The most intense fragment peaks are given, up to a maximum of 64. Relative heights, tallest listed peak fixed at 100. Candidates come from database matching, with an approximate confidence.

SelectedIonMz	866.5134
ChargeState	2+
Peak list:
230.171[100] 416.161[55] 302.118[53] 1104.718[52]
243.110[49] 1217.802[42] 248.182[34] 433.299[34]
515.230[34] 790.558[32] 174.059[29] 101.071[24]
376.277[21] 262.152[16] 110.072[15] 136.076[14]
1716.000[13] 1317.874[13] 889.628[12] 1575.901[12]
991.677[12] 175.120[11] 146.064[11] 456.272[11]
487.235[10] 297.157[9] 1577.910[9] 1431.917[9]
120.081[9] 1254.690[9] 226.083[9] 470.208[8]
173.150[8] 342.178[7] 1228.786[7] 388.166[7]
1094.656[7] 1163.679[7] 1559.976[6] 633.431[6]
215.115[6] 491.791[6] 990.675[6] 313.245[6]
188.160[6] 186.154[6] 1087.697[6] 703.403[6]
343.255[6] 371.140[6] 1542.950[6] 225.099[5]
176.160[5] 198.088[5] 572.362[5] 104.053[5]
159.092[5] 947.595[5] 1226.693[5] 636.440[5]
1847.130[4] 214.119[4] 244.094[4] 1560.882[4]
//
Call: [+42.0106]-MQNVINTVK[+229.1629]GK[+229.1629]
Confidence: 99%
PTMs: acetylation on the N-terminus, a TMT 6/10/11-plex tag on K9 and a TMT 6/10/11-plex tag on K11 | Formula: C70[13C]8H136N18[15N]2O21S | Error: +0.2 ppm | Source protein: Ubiquitin-like-conjugating enzyme ATG3 (ATG3, Q9NT62) | Residues: 1-11 | Order not fixed by the main ion series: none
Fragment ions: 101.07 (immonium Q); 104.05 (immonium M); 146.06 (a1); 174.06 (b1); 214.12 (NV internal); 215.12 (QN-CO internal); 230.17 (tag ion); 243.11 (QN internal); 302.12 (b2); 342.18 (QNV internal); 376.28 (y1); 388.17 (a3); 416.16 (b3); 433.30 (y2); 487.24 (a4); 515.23 (b4); 790.56 (y3); 889.63 (y4); 990.68 (y5); 1087.70 (y6-NH3); 1104.72 (y6); 1217.80 (y7)

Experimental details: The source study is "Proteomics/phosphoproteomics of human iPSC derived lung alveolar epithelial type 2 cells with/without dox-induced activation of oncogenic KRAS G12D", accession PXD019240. Sample organism: Homo sapiens. Conditions of this sample: strain: iPSC line with NKX2-1 GFP and SFTPC tdTomato reporters; material: iPSC-derived alveolar epithelial type 2 cells; genotype: doxycycline-inducible KRAS G12D in AAVS1; extract: whole proteome; tmt mix: doxycycline vs vehicle. The digest was prepared with trypsin. The spectra were recorded on Q Exactive HF-X. Note that fragments of known charge are reported as if singly charged.